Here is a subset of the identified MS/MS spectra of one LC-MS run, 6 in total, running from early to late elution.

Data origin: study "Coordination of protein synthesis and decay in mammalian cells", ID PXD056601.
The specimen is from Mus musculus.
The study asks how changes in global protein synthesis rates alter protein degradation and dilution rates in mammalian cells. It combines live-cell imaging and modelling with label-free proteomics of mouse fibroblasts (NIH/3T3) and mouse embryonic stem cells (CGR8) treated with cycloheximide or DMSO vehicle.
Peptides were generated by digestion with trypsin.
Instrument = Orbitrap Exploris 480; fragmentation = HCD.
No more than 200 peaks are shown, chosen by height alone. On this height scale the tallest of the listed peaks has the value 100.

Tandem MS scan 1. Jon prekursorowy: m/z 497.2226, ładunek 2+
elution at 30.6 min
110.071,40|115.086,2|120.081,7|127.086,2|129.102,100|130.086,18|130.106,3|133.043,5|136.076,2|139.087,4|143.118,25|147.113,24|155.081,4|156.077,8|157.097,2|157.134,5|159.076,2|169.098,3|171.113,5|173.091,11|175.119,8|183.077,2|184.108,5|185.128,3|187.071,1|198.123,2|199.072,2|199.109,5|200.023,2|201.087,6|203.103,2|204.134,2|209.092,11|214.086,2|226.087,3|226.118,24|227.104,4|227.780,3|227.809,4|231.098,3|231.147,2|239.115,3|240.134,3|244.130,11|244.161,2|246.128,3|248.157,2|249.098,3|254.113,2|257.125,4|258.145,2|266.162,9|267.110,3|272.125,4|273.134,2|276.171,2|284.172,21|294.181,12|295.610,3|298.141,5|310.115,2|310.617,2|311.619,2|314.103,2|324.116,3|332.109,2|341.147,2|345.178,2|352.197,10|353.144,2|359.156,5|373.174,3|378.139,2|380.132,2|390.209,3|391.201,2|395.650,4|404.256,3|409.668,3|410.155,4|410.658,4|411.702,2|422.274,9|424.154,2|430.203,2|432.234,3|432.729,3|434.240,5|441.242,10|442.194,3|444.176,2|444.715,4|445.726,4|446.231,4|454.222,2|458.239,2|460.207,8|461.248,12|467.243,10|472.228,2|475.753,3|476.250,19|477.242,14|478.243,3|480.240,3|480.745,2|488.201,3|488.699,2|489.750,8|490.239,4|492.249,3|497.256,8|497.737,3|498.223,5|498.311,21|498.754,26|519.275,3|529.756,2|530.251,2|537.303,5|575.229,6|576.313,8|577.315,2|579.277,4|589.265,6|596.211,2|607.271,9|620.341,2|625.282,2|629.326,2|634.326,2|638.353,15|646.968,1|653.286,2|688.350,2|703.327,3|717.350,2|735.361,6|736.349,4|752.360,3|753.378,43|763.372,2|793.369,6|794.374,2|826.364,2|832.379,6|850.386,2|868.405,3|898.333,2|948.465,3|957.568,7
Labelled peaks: imm(C(cam)) at 133.04, a2 at 173.09, y1 at 175.12, b2-18 at 183.08, b2 at 201.09, y3 at 390.21, y4-17 at 460.21, y4 at 477.24, y4 isotope at 478.24, y5 at 576.31, y5 isotope at 577.32, y6 at 736.35, y7 at 793.37, y7 isotope at 794.37
Suggested sequence: EAGC[Carbamidomethyl]VSSQR
Confidence: 0.90
Mods: carbamidomethylation on C4
Error: -3.9 ppm
Explained intensity: 9%
Bonds covered: 6 of 8
From protein: 5-taurinomethyluridine-[tRNA] synthase subunit MTO1, mitochondrial (Mto1, Q923Z3)

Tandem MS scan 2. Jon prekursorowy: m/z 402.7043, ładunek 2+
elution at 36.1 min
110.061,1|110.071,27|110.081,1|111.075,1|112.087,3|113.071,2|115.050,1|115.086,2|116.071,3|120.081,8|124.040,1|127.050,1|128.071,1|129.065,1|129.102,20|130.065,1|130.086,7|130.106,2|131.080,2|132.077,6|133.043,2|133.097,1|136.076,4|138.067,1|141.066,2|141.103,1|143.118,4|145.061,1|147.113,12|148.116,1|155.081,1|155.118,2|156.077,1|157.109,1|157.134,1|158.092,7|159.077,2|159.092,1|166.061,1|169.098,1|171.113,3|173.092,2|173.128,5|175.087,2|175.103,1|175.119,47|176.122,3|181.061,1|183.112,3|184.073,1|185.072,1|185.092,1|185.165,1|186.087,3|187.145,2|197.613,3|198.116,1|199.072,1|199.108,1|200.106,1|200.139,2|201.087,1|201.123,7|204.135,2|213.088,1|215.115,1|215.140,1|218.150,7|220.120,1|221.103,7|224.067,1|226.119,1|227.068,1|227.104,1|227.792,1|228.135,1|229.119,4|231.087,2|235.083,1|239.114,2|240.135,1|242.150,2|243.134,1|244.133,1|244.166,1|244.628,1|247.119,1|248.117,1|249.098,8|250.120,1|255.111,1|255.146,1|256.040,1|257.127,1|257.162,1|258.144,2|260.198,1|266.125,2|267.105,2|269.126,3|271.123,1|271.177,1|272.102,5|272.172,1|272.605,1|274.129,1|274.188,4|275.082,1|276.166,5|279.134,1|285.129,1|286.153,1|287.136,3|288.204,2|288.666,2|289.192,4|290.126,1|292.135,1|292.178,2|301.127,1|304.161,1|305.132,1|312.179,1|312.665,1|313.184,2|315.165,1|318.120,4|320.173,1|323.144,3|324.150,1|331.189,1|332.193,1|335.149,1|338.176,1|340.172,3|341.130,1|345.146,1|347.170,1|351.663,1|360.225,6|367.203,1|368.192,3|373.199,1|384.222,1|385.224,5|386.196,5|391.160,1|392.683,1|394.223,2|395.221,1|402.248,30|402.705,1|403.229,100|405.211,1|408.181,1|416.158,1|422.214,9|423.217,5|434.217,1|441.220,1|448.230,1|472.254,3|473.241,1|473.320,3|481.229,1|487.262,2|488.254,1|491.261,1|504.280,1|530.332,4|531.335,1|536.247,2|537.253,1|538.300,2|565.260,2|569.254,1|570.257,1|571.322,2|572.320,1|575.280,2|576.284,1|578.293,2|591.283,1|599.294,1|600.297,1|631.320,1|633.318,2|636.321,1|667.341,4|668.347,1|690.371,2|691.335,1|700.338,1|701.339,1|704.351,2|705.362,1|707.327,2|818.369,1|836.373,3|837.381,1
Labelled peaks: y1-18 at 129.10, y1-17 at 130.09, y1-18 isotope at 130.11, imm(C(cam)) at 133.04, y1 at 147.11, y1 isotope at 148.12, y2-18 at 200.14, y2-17 at 201.12, y2 at 218.15, y3-18 at 271.18, b2 at 275.08, y3 at 289.19, y4 at 360.23, p^2 at 402.71, y6 at 530.33, y6 isotope at 531.34, b6-18 at 569.25, y7 at 690.37
Suggested sequence: NC[Carbamidomethyl]GIAAAK
Confidence: 0.90
Mods: carbamidomethylation on C2
Error: -2.4 ppm
Explained intensity: 14%
Bonds covered: 6 of 7
From protein: Serine/threonine-protein phosphatase 6 regulatory ankyrin repeat subunit C (Ankrd52, Q8BTI7)

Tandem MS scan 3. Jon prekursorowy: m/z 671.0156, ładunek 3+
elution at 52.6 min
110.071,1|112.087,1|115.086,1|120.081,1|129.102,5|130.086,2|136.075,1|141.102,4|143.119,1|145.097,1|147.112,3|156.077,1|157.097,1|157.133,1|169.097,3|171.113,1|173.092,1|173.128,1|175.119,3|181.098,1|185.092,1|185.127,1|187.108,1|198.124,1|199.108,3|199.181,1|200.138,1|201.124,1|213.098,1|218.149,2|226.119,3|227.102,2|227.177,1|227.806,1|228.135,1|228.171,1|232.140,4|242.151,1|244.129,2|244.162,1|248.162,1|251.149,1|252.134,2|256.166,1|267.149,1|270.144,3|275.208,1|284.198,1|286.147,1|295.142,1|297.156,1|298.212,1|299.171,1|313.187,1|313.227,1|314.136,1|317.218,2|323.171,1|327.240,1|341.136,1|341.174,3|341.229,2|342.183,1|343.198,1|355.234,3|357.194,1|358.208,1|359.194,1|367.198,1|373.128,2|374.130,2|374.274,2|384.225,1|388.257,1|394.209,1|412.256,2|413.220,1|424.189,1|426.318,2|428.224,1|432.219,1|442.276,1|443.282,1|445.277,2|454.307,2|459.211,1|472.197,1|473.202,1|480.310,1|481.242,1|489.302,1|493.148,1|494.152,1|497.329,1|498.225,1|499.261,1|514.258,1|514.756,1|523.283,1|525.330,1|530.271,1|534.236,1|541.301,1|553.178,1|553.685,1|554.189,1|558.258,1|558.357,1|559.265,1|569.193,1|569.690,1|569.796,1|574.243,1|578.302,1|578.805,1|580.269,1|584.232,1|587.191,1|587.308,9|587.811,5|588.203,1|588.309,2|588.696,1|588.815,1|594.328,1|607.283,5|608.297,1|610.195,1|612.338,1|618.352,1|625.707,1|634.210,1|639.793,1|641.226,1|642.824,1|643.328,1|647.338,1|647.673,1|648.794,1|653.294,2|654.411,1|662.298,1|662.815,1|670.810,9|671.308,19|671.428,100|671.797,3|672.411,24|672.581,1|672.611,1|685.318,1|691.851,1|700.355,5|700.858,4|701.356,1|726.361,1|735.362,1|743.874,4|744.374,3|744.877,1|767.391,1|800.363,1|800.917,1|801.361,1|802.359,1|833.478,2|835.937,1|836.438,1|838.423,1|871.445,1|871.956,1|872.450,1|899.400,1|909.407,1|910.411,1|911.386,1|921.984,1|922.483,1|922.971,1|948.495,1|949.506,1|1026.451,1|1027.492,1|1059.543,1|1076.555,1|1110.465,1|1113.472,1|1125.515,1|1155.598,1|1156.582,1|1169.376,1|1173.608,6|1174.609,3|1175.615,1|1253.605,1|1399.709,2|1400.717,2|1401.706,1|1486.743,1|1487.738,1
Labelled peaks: y1-18 at 129.10, y1-17 at 130.09, a2 at 141.10, y1 at 147.11, b2 at 169.10, int(TAA-18) at 226.12, a3 at 242.15, int(TAA) at 244.13, b3-18 at 252.13, int(AAL) at 256.17, b3 at 270.14, y2 at 275.21, int(SPE) at 314.14, b4-18 at 323.17, int(DVK) at 343.20, y3 at 374.27, b5-18 at 394.21, y4 at 489.30, y9-17^2 at 530.27, int(PTAALS) at 541.30, y10-18^2 at 578.30, y10-18^2 isotope at 578.81, y10^2 at 587.31, y10^2 isotope at 587.81, y10^2 2nd isotope at 588.31, y10^2 3rd isotope at 588.82, b7-18 at 594.33, b7 at 612.34, y5 at 618.35, y11-18^2 at 642.82, y11-18^2 isotope at 643.33, y18^3 at 647.34, y18^3 isotope at 647.67, int(PQDSKE) at 685.32, y12-17^2 at 691.85, y12^2 at 700.36, y12^2 isotope at 700.86, y12^2 2nd isotope at 701.36, y13-17^2 at 735.36, y13^2 at 743.87, y13^2 isotope at 744.37, y13^2 2nd isotope at 744.88, y7 at 833.48, y15^2 at 835.94, y15^2 isotope at 836.44, b9 at 838.42, y16^2 at 871.45, y17^2 at 921.98, y17^2 isotope at 922.48, y8 at 948.50, y8 isotope at 949.51, y9-17 at 1059.54, y9 at 1076.56, y10-18 at 1155.60, y10-17 at 1156.58, y10 at 1173.61, y10 isotope at 1174.61, y10 2nd isotope at 1175.62, y12 at 1399.71, y12 isotope at 1400.72, y13 at 1486.74, y13 isotope at 1487.74
Suggested sequence: APTAALSPEPQDSKEDVKK
Confidence: 0.99
Mods: none
Error: -1.0 ppm
Explained intensity: 27%
Bonds covered: 15 of 18

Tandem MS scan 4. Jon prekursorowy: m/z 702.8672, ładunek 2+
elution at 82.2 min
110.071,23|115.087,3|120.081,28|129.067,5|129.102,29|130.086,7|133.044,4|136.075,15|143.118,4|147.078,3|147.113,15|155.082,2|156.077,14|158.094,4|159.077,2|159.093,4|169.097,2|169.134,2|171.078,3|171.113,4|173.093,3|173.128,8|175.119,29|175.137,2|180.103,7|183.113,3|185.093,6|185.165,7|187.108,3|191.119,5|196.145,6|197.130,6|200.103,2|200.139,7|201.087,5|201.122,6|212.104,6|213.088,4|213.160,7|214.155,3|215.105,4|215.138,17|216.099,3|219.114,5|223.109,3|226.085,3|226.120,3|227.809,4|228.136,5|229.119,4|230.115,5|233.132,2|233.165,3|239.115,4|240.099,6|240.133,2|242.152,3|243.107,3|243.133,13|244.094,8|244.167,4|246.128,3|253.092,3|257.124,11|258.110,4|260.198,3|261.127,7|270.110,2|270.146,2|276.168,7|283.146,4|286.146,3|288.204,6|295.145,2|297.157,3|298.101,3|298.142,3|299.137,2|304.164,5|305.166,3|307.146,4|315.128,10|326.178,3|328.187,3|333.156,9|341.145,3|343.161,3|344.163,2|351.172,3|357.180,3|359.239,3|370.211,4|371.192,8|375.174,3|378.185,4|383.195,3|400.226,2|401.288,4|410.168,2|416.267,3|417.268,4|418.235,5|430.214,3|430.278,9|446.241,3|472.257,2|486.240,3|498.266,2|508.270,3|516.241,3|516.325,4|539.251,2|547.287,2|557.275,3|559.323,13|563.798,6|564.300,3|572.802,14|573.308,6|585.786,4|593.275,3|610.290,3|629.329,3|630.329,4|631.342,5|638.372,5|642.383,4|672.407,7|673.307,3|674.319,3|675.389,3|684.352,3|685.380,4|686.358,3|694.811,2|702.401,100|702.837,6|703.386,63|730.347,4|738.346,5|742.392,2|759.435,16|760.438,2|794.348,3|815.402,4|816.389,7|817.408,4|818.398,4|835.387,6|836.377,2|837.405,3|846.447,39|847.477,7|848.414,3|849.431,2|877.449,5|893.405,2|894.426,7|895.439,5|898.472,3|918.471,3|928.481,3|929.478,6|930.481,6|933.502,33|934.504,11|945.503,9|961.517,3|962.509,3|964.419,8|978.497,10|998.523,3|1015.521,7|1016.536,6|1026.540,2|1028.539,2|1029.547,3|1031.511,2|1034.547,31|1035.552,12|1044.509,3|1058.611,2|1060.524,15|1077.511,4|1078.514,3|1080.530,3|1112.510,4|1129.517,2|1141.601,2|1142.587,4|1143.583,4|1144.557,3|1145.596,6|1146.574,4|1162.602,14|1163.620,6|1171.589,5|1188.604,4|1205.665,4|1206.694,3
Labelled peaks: y1-17 at 158.09, y1 at 175.12, a2 at 215.14, b2 at 243.13, y2 at 288.20, y6-17^2 at 328.19, y3 at 359.24, b3 at 371.19, y4 at 430.28, y5 at 559.32, y11-18^2 at 572.80, y11-18^2 isotope at 573.31, y6 at 672.41, y7 at 759.44, y7 isotope at 760.44, y9 at 933.50, y9 isotope at 934.50, y10 at 1034.55, y10 isotope at 1035.55, y11-17 at 1145.60, y11 at 1162.60
Suggested sequence: LEQTSSSLEAALR
Confidence: 0.99
Mods: none
Error: -4.1 ppm
Explained intensity: 20%
Bonds covered: 10 of 12
From protein: Caskin-2 (Caskin2, Q8VHK1)
Probably co-isolated: FAQDVSQDDLIR, 2+, precursor 703.85. Ions: b2 at 219.11, y3 at 401.29, y5 at 631.34, y8 at 945.50, y9 at 1060.52

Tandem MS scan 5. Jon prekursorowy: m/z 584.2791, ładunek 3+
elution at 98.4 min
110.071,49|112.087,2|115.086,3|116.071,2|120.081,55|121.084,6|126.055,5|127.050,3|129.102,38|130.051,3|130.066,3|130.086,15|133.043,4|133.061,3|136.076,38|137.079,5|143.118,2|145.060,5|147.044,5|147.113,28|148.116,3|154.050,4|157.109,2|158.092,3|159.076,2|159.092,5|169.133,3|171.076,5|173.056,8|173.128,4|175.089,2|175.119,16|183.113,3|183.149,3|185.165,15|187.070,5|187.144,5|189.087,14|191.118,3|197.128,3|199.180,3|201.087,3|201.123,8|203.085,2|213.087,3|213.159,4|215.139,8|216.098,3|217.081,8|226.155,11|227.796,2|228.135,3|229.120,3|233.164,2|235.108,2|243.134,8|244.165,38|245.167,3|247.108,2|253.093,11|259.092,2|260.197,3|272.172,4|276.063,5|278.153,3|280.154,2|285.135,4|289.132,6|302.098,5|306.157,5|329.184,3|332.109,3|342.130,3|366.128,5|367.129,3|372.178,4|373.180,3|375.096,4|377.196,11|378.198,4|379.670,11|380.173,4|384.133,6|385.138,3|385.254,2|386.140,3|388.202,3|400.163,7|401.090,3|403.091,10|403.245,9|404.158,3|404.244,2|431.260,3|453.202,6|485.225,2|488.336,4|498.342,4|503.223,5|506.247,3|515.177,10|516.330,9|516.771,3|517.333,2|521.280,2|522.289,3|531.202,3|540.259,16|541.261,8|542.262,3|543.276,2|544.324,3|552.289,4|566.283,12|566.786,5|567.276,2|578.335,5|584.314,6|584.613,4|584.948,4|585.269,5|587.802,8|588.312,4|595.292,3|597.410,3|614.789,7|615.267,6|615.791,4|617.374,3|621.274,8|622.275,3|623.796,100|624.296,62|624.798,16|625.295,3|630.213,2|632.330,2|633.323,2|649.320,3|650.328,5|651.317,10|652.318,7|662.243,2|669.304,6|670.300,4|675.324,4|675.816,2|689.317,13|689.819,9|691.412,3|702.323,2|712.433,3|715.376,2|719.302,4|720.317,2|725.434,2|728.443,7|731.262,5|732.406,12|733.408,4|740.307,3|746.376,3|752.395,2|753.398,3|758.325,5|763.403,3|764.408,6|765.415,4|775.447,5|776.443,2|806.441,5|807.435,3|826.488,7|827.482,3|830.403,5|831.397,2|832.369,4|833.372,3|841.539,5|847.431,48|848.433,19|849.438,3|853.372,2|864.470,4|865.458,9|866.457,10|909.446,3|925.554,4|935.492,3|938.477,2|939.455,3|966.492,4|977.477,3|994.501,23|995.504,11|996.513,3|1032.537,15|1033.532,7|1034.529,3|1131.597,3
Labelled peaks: imm(F) at 120.08, imm(F) isotope at 121.08, y1-18 at 129.10, y1-17 at 130.09, imm(C(cam)) at 133.04, y1 at 147.11, y1 isotope at 148.12, a2 at 189.09, b2 at 217.08, y2 at 260.20, b3 at 332.11, y4 at 431.26, y9^2 at 516.77, y5 at 578.34, y6 at 691.41, b6 at 719.30, y7 at 806.44, y8 at 935.49, y9 at 1032.54, y9 isotope at 1033.53, y9 2nd isotope at 1034.53, y10 at 1131.60
Suggested sequence: SEDC[Carbamidomethyl]KVPEDLFNGLK
Confidence: 0.90
Mods: carbamidomethylation on C4
Error: -5.1 ppm
Explained intensity: 16%
Bonds covered: 11 of 14
From protein: Tetratricopeptide repeat protein 1 (Ttc1, Q91Z38)

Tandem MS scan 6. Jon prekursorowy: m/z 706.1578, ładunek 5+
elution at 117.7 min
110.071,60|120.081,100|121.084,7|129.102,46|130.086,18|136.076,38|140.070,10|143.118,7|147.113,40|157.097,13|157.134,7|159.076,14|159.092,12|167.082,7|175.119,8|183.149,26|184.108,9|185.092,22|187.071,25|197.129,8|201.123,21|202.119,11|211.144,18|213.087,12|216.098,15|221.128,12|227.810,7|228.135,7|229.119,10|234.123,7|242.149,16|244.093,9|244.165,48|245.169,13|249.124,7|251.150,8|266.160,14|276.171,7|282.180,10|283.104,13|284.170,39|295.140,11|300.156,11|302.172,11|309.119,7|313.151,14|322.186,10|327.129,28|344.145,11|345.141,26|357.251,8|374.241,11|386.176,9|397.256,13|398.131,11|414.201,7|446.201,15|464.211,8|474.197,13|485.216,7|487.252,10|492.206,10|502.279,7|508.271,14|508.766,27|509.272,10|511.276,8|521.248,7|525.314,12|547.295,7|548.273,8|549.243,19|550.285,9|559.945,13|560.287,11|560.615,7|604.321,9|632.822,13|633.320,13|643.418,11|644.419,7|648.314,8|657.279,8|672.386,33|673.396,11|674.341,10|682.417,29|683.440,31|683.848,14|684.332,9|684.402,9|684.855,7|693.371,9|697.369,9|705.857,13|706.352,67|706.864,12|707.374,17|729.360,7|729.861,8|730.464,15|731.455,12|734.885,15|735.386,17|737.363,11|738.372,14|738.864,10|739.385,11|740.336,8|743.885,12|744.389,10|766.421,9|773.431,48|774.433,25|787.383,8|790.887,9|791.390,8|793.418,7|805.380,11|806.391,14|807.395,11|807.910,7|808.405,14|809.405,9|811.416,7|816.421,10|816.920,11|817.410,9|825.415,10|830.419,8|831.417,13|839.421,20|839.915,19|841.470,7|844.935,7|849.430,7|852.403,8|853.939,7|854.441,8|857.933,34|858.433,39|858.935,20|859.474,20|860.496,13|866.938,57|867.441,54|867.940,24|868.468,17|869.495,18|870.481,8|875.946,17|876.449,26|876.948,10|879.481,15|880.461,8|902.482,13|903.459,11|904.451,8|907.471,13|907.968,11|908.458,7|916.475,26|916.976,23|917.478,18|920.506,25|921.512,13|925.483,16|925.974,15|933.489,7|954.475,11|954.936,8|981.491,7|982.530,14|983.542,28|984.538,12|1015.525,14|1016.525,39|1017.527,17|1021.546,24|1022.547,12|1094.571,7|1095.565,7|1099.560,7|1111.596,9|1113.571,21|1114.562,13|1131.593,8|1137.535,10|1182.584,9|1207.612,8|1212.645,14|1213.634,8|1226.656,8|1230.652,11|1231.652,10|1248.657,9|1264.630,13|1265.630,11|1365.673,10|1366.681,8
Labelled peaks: imm(H) at 110.07, imm(F) at 120.08, imm(F) isotope at 121.08, y1-18 at 129.10, y1-17 at 130.09, imm(Y) at 136.08, y1 at 147.11, int(PS-28) at 157.10, int(GT) at 159.08, int(PS-18) at 167.08, int(PS) at 185.09, int(VP) at 197.13, int(TV) at 201.12, b2-18 at 213.09, int(TN) at 216.10, int(TF-28) at 221.13, int(QI) at 242.15, int(GGE) at 244.09, int(TF) at 249.12, int(LH) at 251.15, y2-18 at 266.16, int(FK) at 276.17, y2 at 284.17, int(PSQ-18) at 295.14, int(PSQ) at 313.15, b3-18 at 327.13, b3 at 345.14, y3 at 397.26, int(PSQT) at 414.20, a4 at 464.21, b4-18 at 474.20, b4 at 492.21, y8-18^2 at 502.28, y8^2 at 511.28, y4 at 525.31, y15^3 at 559.95, y11^2 at 632.82, y11^2 isotope at 633.32, y5 at 672.39, y5 isotope at 673.40, y12-18^2 at 674.34, b12^2 at 693.37, b13-18^2 at 734.89, b13-17^2 at 735.39, y13-18^2 at 738.37, y13-17^2 at 738.86, b13^2 at 743.89, b13^2 isotope at 744.39, y6 at 773.43, y6 isotope at 774.43, y14^2 at 790.89, y14^2 isotope at 791.39, b14-18^2 at 816.42, b14-18^2 isotope at 816.92, b14^2 at 825.42, y15-18^2 at 830.42, y15^2 at 839.42, y15^2 isotope at 839.92, b15-18^2 at 866.94, b15-18^2 isotope at 867.44, b15-18^2 2nd isotope at 867.94, b15^2 at 875.95, b15^2 isotope at 876.45, b15^2 2nd isotope at 876.95, y7-18 at 902.48, y7-17 at 903.46, b16-18^2 at 916.48, b16-18^2 isotope at 916.98, b16-18^2 2nd isotope at 917.48, y7 at 920.51, y7 isotope at 921.51, b16^2 at 925.48, y8 at 1021.55, y8 isotope at 1022.55, y29^3 at 1099.56, y10 at 1207.61, b11-18 at 1230.65, b11-18 isotope at 1231.65, b11 at 1248.66, y11 at 1264.63, y11 isotope at 1265.63, y12 at 1365.67, y12 isotope at 1366.68
Suggested sequence: ETNFKPFGTLLHTYTVPSQTGGETFTFQIHK
Confidence: 0.99
Mods: none
Error: -1.2 ppm
Explained intensity: 50%
Bonds covered: 21 of 30
From protein: Histone acetyltransferase type B catalytic subunit (Hat1, Q8BY71)
Probably co-isolated: GELQNWPDLLPK, 2+, precursor 705.37. Ions: b2 at 187.07, y2 at 244.17, b3 at 300.16, y3 at 357.25, y6 at 682.42, y8 at 982.53